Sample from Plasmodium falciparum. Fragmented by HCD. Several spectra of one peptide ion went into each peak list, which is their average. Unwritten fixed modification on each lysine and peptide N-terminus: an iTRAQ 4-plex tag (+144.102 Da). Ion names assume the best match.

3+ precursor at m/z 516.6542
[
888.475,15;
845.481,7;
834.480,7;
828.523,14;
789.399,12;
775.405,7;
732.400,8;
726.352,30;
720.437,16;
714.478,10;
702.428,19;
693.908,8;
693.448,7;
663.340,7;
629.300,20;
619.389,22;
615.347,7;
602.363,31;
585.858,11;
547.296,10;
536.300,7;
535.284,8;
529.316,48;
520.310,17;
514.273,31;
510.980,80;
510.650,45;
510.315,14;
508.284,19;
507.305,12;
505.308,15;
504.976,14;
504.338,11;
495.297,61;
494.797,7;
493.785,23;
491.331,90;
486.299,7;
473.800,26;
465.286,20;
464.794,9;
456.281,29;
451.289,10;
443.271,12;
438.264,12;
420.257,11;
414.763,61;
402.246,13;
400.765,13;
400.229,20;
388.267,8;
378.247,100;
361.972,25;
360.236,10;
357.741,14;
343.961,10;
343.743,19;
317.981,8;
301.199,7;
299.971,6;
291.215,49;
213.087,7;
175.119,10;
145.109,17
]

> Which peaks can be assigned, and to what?
cleaved tag at 145.109 | y1 at 291.215 | b3++ at 301.199 | b4++ at 357.741 | y2-H2O at 360.236 | y2 at 378.247 | b5++ at 414.763 | b6-H2O++ at 456.281 | b6++ at 465.286 | y3 at 491.331 | b2 at 504.338 | precursor-H2O+++ at 510.650 | precursor-NH3+++ at 510.980 | b7-H2O++ at 520.310 | b7++ at 529.316 | b8++ at 585.858 | y4-NH3 at 602.363 | y4 at 619.389 | y5-H2O at 702.428 | b4 at 714.478 | y5 at 720.437 | b5 at 828.523 | y6 at 834.480

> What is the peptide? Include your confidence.
SKPLNTQLSK [very high, 99%]

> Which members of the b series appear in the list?
b2, b3, b4, b5, b6, b7 and b8.